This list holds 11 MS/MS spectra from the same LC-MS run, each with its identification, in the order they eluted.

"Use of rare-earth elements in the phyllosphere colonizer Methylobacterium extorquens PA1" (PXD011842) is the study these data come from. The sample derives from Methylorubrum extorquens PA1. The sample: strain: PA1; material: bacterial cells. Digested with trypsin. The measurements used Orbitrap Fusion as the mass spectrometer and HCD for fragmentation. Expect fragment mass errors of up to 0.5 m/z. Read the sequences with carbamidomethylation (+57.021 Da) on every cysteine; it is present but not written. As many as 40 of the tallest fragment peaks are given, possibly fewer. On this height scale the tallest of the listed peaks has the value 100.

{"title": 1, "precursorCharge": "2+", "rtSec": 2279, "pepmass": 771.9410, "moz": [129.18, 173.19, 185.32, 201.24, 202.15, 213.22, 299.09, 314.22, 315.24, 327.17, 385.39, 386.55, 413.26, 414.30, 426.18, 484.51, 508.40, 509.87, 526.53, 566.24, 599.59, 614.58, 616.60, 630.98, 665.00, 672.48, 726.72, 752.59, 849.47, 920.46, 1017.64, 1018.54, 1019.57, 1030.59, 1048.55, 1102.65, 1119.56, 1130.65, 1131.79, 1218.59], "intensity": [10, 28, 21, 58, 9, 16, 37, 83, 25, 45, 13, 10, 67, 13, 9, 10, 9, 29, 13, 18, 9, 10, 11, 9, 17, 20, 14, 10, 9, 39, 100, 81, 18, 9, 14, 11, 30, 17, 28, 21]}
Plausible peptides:
1. TVIVIPETQSAEKK: strong, 90%
Formula: C68H119N17O23
Observed mass: 1541.867 Da
Order not fixed by the main ion series: T1-V2, T8-K14
Annotated peaks: 920.46 = y8+ | 1017.64 = y9+ +P | 1130.65 = y10+ +I | 201.24 = b2+ +TV | 314.22 = b3+ +I | 413.26 = b4+ +V | 526.53 = b5+ +I | 752.59 = b7+ +PE | 129.18 = y1-H2O+ | 508.40 = b5-H2O+ | 173.19 = a2+ | 385.39 = a4+ | 414.30 = b4+ iso1 | 1018.54 = y9+ iso1

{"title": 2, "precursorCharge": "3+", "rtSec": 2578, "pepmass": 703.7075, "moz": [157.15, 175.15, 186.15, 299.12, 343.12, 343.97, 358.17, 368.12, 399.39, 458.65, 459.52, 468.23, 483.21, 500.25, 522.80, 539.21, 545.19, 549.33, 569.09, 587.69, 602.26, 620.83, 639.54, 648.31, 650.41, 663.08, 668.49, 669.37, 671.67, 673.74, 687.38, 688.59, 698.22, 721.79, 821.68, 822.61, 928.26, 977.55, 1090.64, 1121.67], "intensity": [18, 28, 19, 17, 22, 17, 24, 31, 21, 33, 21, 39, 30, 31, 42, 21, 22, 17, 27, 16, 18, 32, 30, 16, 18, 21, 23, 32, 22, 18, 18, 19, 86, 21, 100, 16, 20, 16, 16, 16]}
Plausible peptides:
1. RVPDTVPGGADETEVAALRR: strong, 90%
Formula: C88H149N29O31
Organism: Methylorubrum extorquens
Observed mass: 2108.101 Da
Order not fixed by the main ion series: R1-D4, T5-V6, P7-D11, E14-R19
Annotated peaks: 175.15 = y1+ +R | 458.65 = y8++ | 522.80 = y9++ +E | 721.79 = y14++ | 821.68 = y16++ +TV | 468.23 = b4+ | 648.31 = b13++ | 157.15 = y1-H2O+ | 650.41 = b6-H2O+ | 639.54 = b13-H2O++ | 668.49 = b6+ or y6-NH3+

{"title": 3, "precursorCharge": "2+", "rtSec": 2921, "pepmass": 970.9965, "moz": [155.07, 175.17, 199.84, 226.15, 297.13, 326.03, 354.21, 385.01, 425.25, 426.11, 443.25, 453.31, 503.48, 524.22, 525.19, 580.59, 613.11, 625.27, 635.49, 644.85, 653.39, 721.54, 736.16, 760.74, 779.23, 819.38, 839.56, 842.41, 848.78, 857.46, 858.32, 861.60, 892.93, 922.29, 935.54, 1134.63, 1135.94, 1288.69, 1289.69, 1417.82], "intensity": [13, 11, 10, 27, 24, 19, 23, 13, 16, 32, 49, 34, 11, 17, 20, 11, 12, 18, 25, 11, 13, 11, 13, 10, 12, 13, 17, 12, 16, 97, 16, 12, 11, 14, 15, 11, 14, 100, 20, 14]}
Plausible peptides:
1. VGAPGAAEPGGAAGFGAGAVTQK: strong, 90%
Formula: C84H133N25O28
Observed mass: 1939.978 Da
Order not fixed by the main ion series: V1-G2, P4-A6, P9-G10, G11-K23
Annotated peaks: 1134.63 = y13+ | 1288.69 = y15+ +PG | 644.85 = y15++ | 1417.82 = y16+ +E | 857.46 = y20++ | 892.93 = y21++ +A | 453.31 = b6+ | 524.22 = b7+ +A | 653.39 = b8+ +E | 736.16 = y17-H2O++ | 635.49 = b8-H2O+ | 354.21 = a5+ | 425.25 = a6+ | 935.54 = y10+ or b12+ | 1289.69 = y15+ iso1

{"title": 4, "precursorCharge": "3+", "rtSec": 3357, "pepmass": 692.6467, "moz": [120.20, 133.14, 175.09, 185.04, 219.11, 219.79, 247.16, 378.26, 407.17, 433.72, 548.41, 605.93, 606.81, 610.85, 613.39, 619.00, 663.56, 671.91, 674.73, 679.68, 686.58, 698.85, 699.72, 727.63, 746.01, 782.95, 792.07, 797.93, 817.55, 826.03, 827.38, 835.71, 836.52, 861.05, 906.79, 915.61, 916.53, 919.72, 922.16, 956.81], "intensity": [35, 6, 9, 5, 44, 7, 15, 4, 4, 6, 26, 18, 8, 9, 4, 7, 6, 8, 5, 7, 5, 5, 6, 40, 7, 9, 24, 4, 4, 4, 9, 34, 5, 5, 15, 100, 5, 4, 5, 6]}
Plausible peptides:
1. FVCSEGADDNQFFLRDR: very strong, 99%
Formula: C89H130N26O30S
Observed mass: 2074.918 Da
Order not fixed by the main ion series: F1-V2, D9-D16
Annotated peaks: 175.09 = y1+ +R | 605.93 = y9++ | 663.56 = y10++ +D | 698.85 = y11++ +A | 727.63 = y12++ +G | 792.07 = y13++ +E | 835.71 = y14++ +S | 915.61 = y15++ +C | 610.85 = y15+++ | 247.16 = b2+ +FV | 407.17 = b3+ +C | 433.72 = b8++ | 782.95 = y13-H2O++ | 219.11 = a2+ | 548.41 = y8++ or b10++ | 906.79 = y15-H2O++ or y15-NH3++ | 120.20 = immonium F

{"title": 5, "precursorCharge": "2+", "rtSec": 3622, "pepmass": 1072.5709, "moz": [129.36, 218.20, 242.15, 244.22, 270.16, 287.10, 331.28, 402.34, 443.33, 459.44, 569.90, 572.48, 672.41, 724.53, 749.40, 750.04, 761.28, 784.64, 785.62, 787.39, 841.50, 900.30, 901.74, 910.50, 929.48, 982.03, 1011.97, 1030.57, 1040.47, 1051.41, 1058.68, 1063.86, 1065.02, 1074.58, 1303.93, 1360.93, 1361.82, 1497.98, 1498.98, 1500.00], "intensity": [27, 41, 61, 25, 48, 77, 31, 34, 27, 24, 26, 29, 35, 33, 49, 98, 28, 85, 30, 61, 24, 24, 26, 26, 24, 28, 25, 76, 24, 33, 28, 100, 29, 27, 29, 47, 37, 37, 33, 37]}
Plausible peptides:
1. GETFLVHGGSSGIGTTAIQIAK: strong, 90%
Formula: C94H154N26O31
Observed mass: 2143.127 Da
Order not fixed by the main ion series: G1-T3, F4-V6, G9-A17, A21-K22
Annotated peaks: 218.20 = y2+ +AK | 331.28 = y3+ +I | 459.44 = y4+ +Q | 572.48 = y5+ +I | 1303.93 = y14+ | 1360.93 = y15+ +G | 1497.98 = y16+ +H | 749.40 = y16++ | 929.48 = y19++ +FLV | 784.64 = b7+ | 841.50 = b8+ +G | 129.36 = y1-H2O+ | 270.16 = b3-H2O+ | 1063.86 = precursor-H2O++ | 785.62 = b7+ iso1 | 1361.82 = y15+ iso1 | 1498.98 = y16+ iso1

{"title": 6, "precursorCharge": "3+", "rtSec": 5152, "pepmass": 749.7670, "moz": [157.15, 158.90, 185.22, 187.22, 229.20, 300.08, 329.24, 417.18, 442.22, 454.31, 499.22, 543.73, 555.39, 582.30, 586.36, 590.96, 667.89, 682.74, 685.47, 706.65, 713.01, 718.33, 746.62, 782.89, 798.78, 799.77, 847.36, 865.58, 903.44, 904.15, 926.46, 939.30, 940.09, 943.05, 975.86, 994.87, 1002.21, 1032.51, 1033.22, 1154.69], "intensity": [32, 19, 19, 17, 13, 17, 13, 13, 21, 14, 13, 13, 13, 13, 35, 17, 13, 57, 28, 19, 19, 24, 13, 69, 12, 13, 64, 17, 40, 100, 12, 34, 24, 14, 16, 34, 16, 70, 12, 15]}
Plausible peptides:
1. ALDAALEEAGGRVPVIVGIGALR: very strong, 99%
Formula: C99H171N29O30
Organism: Methylorubrum extorquens
Observed mass: 2246.279 Da
Order not fixed by the main ion series: A1-L2, G10-R12, P14-V15, G18-R23
Annotated peaks: 586.36 = y6+ | 685.47 = y7+ +V | 798.78 = y8+ +I | 994.87 = y10+ +PV | 682.74 = y14++ | 718.33 = y15++ +A | 782.89 = y16++ +E | 847.36 = y17++ +E | 903.44 = y18++ +L | 939.30 = y19++ +A | 1032.51 = y21++ +DA | 185.22 = b2+ +AL | 300.08 = b3+ +D | 442.22 = b5+ +AA | 555.39 = b6+ +L | 1154.69 = b12+ | 157.15 = a2+ or y1-H2O+

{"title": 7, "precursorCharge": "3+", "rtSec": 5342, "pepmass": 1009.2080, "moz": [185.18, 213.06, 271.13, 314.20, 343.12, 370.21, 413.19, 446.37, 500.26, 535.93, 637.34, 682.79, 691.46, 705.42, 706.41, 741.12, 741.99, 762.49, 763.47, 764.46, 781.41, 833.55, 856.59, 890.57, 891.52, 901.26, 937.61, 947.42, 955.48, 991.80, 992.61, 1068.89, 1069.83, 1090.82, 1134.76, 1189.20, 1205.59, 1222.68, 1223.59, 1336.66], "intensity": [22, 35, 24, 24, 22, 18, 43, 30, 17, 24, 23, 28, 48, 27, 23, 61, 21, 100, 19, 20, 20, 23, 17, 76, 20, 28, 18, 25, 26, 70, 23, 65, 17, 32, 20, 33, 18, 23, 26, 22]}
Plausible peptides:
1. IVAEPMSQVLGQQVVIENVTGAGGTTGITR: strong, 90%
Formula: C129H221N37O44S
Observed mass: 3024.602 Da
Order not fixed by the main ion series: I1-V2, A3-E4, P5-Q8, L10-Q13, V15-N18, G24-T26, G27-R30
Annotated peaks: 446.37 = y4+ | 705.42 = y7+ +GTT | 762.49 = y8+ +G | 833.55 = y9+ +A | 890.57 = y10+ +G | 991.80 = y11+ +T | 1090.82 = y12+ +V | 213.06 = b2+ +IV | 413.19 = b4+ +AE | 856.59 = b8+ | 955.48 = b9+ +V | 691.46 = b13++ | 741.12 = b14++ +V | 1068.89 = b20++ | 764.46 = y16-H2O++ | 937.61 = b9-H2O+ | 185.18 = a2+ | 763.47 = y8+ iso1 | 891.52 = y10+ iso1 | 992.61 = y11+ iso1

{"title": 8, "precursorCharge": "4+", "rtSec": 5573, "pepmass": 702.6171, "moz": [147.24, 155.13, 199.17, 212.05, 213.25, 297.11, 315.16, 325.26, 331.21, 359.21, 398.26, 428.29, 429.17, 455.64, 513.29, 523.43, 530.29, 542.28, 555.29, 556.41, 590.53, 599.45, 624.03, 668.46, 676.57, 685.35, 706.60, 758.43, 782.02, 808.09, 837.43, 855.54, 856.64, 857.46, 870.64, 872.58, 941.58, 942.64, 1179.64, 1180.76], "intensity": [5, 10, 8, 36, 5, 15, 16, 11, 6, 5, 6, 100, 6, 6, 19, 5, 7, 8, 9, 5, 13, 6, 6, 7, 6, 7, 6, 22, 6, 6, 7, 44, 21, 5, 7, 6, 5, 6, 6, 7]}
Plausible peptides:
1. LLNMLTLAAASDQTGGAPGGLPGGMPTPAK: strong, 90%
Formula: C121H203N33O39S2
Observed mass: 2806.439 Da
Order not fixed by the main ion series: L1-A8, A10-A17, P18-L21, G23-M25, P26-T27, P28-A29
Annotated peaks: 147.24 = y1+ +K | 315.16 = y3+ +PA | 513.29 = y5+ +PT | 758.43 = y8+ +GGM | 855.54 = y9+ +P | 428.29 = y9++ | 1179.64 = y13+ | 590.53 = y13++ | 870.64 = b8+ | 941.58 = b9+ +A | 297.11 = y3-H2O+ | 398.26 = y4-H2O+ | 837.43 = y9-H2O+ | 668.46 = b6-H2O+ | 199.17 = a2+ | 856.64 = y9+ iso1

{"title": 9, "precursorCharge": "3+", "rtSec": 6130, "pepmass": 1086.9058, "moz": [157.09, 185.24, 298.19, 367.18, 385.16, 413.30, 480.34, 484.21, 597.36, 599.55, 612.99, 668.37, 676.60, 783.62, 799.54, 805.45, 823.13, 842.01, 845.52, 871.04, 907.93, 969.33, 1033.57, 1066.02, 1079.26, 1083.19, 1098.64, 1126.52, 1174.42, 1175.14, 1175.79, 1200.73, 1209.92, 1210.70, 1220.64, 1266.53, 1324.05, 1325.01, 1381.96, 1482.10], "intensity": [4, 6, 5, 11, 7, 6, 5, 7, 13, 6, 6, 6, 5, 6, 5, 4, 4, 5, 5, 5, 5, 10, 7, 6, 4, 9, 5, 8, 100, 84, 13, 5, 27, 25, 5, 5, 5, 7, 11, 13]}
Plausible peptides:
1. ALLSLDDLAPGQEYAAGPITVSRDELVAFAR: strong, 90%
Formula: C145H232N38O47
Observed mass: 3257.696 Da
Order not fixed by the main ion series: A1-L2, L5-D6, P10-D24, L26-R31
Annotated peaks: 676.60 = y6+ | 805.45 = y7+ +E | 1174.42 = y22++ | 1209.92 = y23++ +A | 1266.53 = y24++ +L | 1324.05 = y25++ +D | 185.24 = b2+ +AL | 298.19 = b3+ +L | 385.16 = b4+ +S | 1200.73 = y23-H2O++ | 367.18 = b4-H2O+ | 480.34 = b5-H2O+ | 1083.19 = b22-H2O++

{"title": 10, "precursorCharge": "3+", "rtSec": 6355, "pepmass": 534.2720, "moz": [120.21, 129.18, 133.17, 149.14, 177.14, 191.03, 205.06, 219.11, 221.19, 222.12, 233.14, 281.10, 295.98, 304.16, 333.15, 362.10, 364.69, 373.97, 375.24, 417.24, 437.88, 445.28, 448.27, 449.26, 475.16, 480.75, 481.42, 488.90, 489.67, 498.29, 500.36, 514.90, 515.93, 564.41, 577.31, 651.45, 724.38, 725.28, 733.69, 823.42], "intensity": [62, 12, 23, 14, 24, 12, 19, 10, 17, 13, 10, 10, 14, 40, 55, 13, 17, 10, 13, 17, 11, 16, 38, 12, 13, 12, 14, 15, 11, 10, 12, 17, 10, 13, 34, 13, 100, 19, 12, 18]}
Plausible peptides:
1. GFVLFDVVFEDGTR: very strong, 99%
Formula: C75H109N17O22
Organism: Methylorubrum extorquens
Observed mass: 1599.794 Da
Order not fixed by the main ion series: G1-F2, D6-V7, G12-R14
Annotated peaks: 333.15 = y3+ +GTR | 448.27 = y4+ +D | 577.31 = y5+ +E | 724.38 = y6+ +F | 823.42 = y7+ +V | 205.06 = b2+ +GF | 304.16 = b3+ +V | 417.24 = b4+ +L | 564.41 = b5+ +F | 177.14 = a2+ | 120.21 = immonium F | 449.26 = y4+ iso1 | 725.28 = y6+ iso1

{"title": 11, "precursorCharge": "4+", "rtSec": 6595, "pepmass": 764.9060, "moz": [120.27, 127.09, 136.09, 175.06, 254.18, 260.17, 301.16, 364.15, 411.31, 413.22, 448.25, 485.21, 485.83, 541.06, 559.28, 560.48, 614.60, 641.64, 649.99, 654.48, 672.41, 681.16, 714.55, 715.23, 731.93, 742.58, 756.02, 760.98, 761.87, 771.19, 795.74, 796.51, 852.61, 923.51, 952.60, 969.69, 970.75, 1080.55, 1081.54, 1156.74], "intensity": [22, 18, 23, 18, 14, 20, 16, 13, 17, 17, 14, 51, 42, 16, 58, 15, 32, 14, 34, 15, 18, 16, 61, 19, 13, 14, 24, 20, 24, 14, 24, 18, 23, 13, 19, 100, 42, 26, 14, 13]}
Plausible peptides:
1. AMAIIHDEAQFAEYLLGTLPSLIPSDIK: strong, 90%
Formula: C140H222N32O42S
Observed mass: 3055.595 Da
Order not fixed by the main ion series: A1-Q10, L16-L19, P20-L22, P24-D26, I27-K28
Annotated peaks: 260.17 = y2+ +IK | 559.28 = y5+ +PSD | 672.41 = y6+ +I | 969.69 = y9+ +PSL | 485.21 = y9++ | 1080.55 = b10+ | 541.06 = b10++ | 614.60 = b11++ +F | 649.99 = b12++ +A | 714.55 = b13++ +E | 795.74 = b14++ +Y | 852.61 = b15++ +L | 654.48 = y6-H2O+ | 175.06 = a2+ | 120.27 = immonium F | 136.09 = immonium Y | 970.75 = y9+ iso1 | 1081.54 = b10+ iso1